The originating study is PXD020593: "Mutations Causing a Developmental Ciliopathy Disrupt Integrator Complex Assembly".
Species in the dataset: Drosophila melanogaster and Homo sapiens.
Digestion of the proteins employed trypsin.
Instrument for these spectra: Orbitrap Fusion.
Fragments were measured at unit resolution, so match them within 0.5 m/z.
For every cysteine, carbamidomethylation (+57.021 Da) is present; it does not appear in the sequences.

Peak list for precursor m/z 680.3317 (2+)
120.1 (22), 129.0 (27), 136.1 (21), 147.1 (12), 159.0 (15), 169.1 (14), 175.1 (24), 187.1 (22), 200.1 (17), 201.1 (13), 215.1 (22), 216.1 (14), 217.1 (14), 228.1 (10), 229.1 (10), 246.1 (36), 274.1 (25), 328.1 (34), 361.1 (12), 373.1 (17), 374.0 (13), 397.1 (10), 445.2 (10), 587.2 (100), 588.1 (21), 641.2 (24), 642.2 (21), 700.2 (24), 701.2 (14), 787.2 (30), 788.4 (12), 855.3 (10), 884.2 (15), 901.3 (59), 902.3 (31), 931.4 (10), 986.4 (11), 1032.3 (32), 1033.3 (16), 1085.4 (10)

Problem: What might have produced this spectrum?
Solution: VDLMNSLPEADR (prob. 90%); else VDLMNSLPEDAR (prob. 5%)
These differ by one swap of neighbours.

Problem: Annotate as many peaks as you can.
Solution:
175.1 y1
187.1 a2
215.1 b2
328.1 b3
361.1 y3
587.2 y5
588.1 y5 isotope
700.2 y6
701.2 y6 isotope
787.2 y7
788.4 y7 isotope
901.3 y8
902.3 y8 isotope
1032.3 y9
1033.3 y9 isotope

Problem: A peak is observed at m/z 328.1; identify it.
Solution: m/z 328.1 is assigned as b3, that is, the first 3 residues (VDL), charge 1+.

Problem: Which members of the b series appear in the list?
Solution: b2 and b3.